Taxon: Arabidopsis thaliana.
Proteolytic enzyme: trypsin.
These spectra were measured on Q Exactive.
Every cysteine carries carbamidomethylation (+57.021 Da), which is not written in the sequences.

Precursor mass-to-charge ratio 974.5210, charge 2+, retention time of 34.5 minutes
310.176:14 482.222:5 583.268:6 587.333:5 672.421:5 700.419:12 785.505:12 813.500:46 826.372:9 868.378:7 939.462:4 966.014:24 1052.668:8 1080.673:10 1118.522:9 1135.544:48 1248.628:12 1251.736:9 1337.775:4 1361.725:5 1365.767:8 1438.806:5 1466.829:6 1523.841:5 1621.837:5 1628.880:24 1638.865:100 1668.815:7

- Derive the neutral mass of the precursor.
  By the relation M = (m/z − 1.00728) × 2, M is 1947.027 Da.

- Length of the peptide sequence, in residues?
  Number of residues: 18.

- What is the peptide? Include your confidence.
  YRPAVILPGLGNNTGDYK
Match confidence: firm

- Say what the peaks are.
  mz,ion
310.18,y2+
482.22,y4+
583.27,y5+
587.33,b5+
672.42,a6+
700.42,b6+
785.51,a7+
813.50,b7+
868.38,y8+
966.01,parent-NH3++
1052.67,a10+
1080.67,b10+
1118.52,y11-NH3+
1135.54,y11+
1248.63,y12+
1251.74,b12+
1337.78,a13+
1361.73,y13+
1365.77,b13+
1466.83,b14+
1523.84,b15+
1621.84,b16-NH3+
1628.88,y16+
1638.87,b16+

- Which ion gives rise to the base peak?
  The signal at m/z 1638.865 corresponds to b16+, namely the first 16 residues (YRPAVILPGLGNNTGD), charge 1+.

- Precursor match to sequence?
  m/z calculated: 974.5180. Resulting error: +3.1 ppm.

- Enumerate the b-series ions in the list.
  b5, b6, b7, b10, b12, b13, b14, b15 and b16.